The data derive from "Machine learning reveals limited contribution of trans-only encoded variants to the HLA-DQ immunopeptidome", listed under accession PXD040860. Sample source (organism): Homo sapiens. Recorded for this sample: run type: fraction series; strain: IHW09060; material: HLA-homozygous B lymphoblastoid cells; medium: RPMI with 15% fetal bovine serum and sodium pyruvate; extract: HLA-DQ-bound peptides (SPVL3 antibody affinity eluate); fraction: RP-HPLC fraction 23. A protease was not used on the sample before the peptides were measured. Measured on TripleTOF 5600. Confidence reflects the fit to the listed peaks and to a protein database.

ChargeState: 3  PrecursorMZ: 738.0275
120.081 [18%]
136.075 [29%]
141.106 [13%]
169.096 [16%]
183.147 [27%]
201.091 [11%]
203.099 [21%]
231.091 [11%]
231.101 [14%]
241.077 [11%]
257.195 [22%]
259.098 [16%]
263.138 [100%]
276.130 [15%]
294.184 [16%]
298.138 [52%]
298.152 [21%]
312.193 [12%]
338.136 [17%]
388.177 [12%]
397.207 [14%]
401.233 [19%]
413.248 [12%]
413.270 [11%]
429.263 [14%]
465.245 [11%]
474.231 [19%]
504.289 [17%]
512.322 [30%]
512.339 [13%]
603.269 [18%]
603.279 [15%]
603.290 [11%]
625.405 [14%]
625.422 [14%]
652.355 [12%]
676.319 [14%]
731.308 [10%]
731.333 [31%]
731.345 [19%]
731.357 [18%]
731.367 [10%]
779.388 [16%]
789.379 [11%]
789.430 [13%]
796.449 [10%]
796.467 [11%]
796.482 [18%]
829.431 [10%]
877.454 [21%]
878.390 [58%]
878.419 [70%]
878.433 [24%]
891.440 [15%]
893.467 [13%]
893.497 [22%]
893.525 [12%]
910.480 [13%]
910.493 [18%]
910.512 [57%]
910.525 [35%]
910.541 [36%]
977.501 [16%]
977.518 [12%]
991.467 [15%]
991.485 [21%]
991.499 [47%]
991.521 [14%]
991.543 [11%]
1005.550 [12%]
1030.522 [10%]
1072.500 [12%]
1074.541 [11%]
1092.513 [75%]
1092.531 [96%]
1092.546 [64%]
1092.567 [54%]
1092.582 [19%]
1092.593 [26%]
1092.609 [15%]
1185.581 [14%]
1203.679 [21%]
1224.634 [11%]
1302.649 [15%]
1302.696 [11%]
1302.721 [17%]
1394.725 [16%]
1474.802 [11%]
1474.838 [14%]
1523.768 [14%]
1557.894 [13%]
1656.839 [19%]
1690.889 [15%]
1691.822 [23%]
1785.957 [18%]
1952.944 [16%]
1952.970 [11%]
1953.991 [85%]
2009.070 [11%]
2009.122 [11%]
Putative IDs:
* EEPAEVTATVLASRDDHGAPF [fairly confident]
PTMs: none
Elemental formula: C95H146N26O35
Theoretical neutral mass: 2211.0444 Da
Protein match: Intercellular adhesion molecule 3 (ICAM3, P32942)
Location: 168-188
Protein's organism: Homo sapiens
Order not fixed by the main ion series: P3-A4, T7-V10, A12-A19, P20-F21
Assignments: {"120.081": "imm F", "231.101": "a2", "241.077": "b2-H2O", "259.098": "b2", "263.138": "y2", "338.136": "b3-H2O", "779.388": "y15²⁺", "893.467": "y17²⁺", "977.501": "y19²⁺", "1072.500": "y10", "1185.581": "y11", "1656.839": "y16", "1785.957": "y17", "1953.991": "y19"}
Apparently also in the isolation window: NGKLVINGNPITIFQERDPS (3+), giving y4 474.231, b5 512.322, y5 603.279, b6 625.405, y6 731.345, b8 796.482, y7 878.419, b9 910.525, y8 991.499, y9 1092.546, y11 1302.696